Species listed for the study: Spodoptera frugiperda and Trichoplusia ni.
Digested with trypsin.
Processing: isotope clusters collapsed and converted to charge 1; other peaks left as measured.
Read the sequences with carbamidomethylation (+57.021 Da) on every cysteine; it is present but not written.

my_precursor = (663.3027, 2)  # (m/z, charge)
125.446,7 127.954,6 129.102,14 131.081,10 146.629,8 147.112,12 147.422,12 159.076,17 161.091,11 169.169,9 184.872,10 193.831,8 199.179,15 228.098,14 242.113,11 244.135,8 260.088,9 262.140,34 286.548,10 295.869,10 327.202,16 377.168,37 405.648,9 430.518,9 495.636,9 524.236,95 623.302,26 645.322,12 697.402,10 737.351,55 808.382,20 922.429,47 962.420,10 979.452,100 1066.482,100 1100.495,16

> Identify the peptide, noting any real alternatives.
1) ASTSGNANVFDDK, 99%

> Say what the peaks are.
129.102 y1-H2O
131.081 a2
147.112 y1
159.076 b2
242.113 b3-H2O
262.140 y2
377.168 y3
524.236 y4
623.302 y5
737.351 y6
808.382 y7
922.429 y8
962.420 y9-NH3
979.452 y9
1066.482 y10

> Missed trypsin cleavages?
Zero.

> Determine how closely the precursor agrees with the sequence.
theoretical_mz=663.3020; error=+1.0 ppm.

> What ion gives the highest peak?
The peak at m/z 1066.482 is y10: the last 10 residues (SGNANVFDDK), charge 1+.

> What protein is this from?
Coiled-coil domain-containing protein 174 (LOC118278235, A0A9R0ERG0, Spodoptera frugiperda), residues 408 to 420 (shared; other genes: 1).